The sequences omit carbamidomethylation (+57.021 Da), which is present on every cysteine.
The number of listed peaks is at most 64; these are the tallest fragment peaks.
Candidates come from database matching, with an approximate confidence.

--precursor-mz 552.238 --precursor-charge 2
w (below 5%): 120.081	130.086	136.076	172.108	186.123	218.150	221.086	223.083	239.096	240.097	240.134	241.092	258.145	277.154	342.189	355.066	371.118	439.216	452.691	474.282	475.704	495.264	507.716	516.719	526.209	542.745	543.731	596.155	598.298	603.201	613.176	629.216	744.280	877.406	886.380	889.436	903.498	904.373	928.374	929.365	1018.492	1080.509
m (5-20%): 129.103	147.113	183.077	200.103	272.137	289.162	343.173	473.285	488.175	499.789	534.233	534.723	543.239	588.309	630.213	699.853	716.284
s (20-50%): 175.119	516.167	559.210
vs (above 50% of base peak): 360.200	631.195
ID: AQYEDIANR + an aluminium ion in place of three protons (+23.958 Da) (site open) [0.90]
Explained peaks: {"immonium Y": 136.08, "a2": 172.11, "y1": 175.12, "b2-17": 183.08, "b2": 200.10, "y2-17": 272.14, "y2": 289.16, "y3-18": 342.19, "y3-17": 343.17, "y3": 360.20, "y7^2": 452.69, "y4": 473.29, "a4": 488.18, "y8-18^2": 507.72, "b4": 516.17, "y8^2": 516.72, "precursor-18^2": 543.24, "precursor-17^2": 543.73, "y5": 588.31, "a5": 603.20, "b5": 631.20, "a6": 716.28, "b6": 744.28, "y7": 904.37, "b8": 929.37}

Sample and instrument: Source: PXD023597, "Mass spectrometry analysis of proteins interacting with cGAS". The sample was prepared from Homo sapiens. Conditions of this sample: strain: HEK293A; material: cell lysate immunoprecipitate; extract: S-protein agarose pull-down, SDS-PAGE gel slices, trypsin digest. The digest was prepared with trypsin. The instrument was LTQ Orbitrap Elite, and the fragmentation method was HCD.